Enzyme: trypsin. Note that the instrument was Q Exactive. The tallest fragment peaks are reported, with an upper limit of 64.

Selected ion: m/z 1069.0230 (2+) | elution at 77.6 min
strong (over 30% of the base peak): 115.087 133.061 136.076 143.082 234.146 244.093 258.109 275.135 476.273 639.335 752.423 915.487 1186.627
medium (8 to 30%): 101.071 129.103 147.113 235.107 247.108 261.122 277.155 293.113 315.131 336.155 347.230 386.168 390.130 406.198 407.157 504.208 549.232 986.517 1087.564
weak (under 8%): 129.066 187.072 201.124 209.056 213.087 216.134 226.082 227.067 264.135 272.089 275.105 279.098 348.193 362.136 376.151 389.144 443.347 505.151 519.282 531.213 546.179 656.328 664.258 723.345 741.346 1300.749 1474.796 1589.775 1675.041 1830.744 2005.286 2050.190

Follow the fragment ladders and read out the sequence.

A precursor at m/z 1069.0230 with charge 2+ means a neutral mass of 2136.031 Da.

y series from the C-terminal end, starting value H2O + H+ (19.018):
y1 147.113: +128.095 = K
y2 234.146: +87.033 = S
y3 347.230: +113.084 = L/I
y4 476.273: +129.043 = E
y5 639.335: +163.062 = Y
y6 752.423: +113.088 = L/I
y7 915.487: +163.064 = Y
y8 986.517: +71.030 = A
y9 1087.564: +101.047 = T
y10 1186.627: +99.063 = V
The last y ion falls 950.41 short of MH+, which corresponds to a gap, not read here

b ladder (N-terminus first), start = proton (1.007):
b2 143.082: +142.075 = possibly A + A
b3 258.109: +115.027 = D
b4 386.168: +128.059 = Q
b5 549.232: +163.064 = Y
b6 664.258: +115.026 = D

Given the precursor mass, the b ion at 664.258 and the y ion at 1186.627 break bonds that are 287.16 apart: tentatively M + R, order unknown

Together the steps give [gap 142.075]DQYD[gap 287.16]VTAYLYELSK, with each open stretch written as its mass. Each L may be isoleucine.

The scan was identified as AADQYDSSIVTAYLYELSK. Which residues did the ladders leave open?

142.075: AA, 142.074 by calculation
287.16: SSI, 287.148 by calculation
Peptide mass: 2136.026 Da (calculated).

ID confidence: 0.99
Assigned peaks:
m/z 244.09: internal DQ
m/z 136.08: imm. Y
m/z 143.08: b2+
m/z 639.34: y5+
m/z 1186.63: y10+
m/z 258.11: b3+
m/z 476.27: y4+
m/z 752.42: y6+
m/z 234.15: y2+
m/z 915.49: y7+
m/z 115.09: a2+
m/z 347.23: y3+
m/z 1087.56: y9+
m/z 386.17: b4+
m/z 129.10: y1-H2O+
m/z 101.07: imm. Q
m/z 986.52: y8+
m/z 293.11: internal YE
m/z 315.13: internal ADQ
m/z 407.16: internal DQY
m/z 336.16: internal TAY
m/z 406.20: internal LYE
m/z 277.16: internal YL
m/z 147.11: y1+
m/z 235.11: internal AY
m/z 549.23: b5+
m/z 664.26: b6+
m/z 201.12: internal SI
m/z 187.07: internal AD
m/z 275.11: internal YE-H2O
m/z 531.21: b5-H2O+
m/z 216.13: y2-H2O+
m/z 348.19: internal AYL
m/z 519.28: internal LYEL
m/z 279.10: internal YD